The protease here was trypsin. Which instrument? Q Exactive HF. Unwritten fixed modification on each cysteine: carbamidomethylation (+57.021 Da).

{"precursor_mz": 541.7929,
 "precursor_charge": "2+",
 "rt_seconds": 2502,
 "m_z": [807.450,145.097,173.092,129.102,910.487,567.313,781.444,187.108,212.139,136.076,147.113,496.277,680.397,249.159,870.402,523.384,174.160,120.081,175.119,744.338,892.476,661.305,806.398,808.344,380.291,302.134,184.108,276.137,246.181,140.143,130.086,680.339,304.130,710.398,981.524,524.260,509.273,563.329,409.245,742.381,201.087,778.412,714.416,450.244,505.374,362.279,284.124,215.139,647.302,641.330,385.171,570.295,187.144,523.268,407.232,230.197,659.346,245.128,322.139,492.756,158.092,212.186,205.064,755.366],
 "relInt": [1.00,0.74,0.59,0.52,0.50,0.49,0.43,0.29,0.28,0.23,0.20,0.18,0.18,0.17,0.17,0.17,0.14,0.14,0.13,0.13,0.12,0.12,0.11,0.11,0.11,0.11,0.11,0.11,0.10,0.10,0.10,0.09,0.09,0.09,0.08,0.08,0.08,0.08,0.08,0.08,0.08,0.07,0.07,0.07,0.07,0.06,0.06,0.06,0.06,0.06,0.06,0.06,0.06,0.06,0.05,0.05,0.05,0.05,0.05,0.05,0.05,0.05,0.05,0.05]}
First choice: TAETIASYVK
Reliability: 90%
Next best: none close
Stretches of unproven order: none
Assigned peaks: a2 145.097, b2 173.092, y1-H2O 129.102, y8 910.487, y5 567.313, y7 781.444, imm. Y 136.076, y1 147.113, y4 496.277, y6 680.397, y8-H2O 892.476, b3 302.134, y2 246.181, y1-NH3 130.086, internal ASY-H2O 304.130, y9 981.524, y3 409.245, internal AE 201.087, b3-H2O 284.124, internal TI 215.139, b4-H2O 385.171, internal TI-CO 187.144, internal ASY 322.139